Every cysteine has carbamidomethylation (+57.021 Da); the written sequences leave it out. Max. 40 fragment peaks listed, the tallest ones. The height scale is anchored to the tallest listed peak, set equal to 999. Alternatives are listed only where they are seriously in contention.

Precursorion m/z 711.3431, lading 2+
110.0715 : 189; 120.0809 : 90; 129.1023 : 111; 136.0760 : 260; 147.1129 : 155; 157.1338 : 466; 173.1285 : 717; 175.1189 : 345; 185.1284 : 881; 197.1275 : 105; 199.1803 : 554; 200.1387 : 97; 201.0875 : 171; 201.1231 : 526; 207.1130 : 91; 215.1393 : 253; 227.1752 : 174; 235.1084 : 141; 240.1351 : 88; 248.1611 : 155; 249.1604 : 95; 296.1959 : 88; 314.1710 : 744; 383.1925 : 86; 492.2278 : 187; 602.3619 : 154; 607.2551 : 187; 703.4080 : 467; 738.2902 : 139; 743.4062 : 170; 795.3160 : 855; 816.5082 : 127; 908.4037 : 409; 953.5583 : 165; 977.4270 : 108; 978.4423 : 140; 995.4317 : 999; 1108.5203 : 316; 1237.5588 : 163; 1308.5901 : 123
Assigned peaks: y1 at 147.1129; y2 at 248.1611; y4 at 492.2278; y5 at 607.2551; y6 at 738.2902; y7 at 795.3160; y8 at 908.4037; y9 at 995.4317; y10 at 1108.5203; y11 at 1237.5588; y12 at 1308.5901; b2 at 185.1284; b3 at 314.1710; y1-H2O at 129.1023; y9-H2O at 977.4270; a2 at 157.1338; int IS-CO at 173.1285; int AE at 201.0875; int IS at 201.1231
First choice: LAEISLGMDDETK
Est. probability: 99%
Chemical formula: C59H100N14O24S
Theoretical neutral mass: 1420.6756 Da
Precursor mass error: -2.8 ppm
Intensity explained: 66%
Cleavages seen: 11 of 12
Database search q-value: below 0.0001
Source protein: Desmoglein 3 (DSG3, E1BM91)
Position in protein: 843-855
Measured neutral mass: 1420.672 Da
Order not fixed by the main ion series: D10-E11

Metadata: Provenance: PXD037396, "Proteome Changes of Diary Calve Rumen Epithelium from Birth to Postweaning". Origin (species): Bos taurus. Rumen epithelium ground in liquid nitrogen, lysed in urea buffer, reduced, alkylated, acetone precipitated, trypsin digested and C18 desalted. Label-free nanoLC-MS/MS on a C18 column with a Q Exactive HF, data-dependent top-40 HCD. Proteins were cut into peptides with trypsin. These are HCD spectra acquired on Q Exactive HF.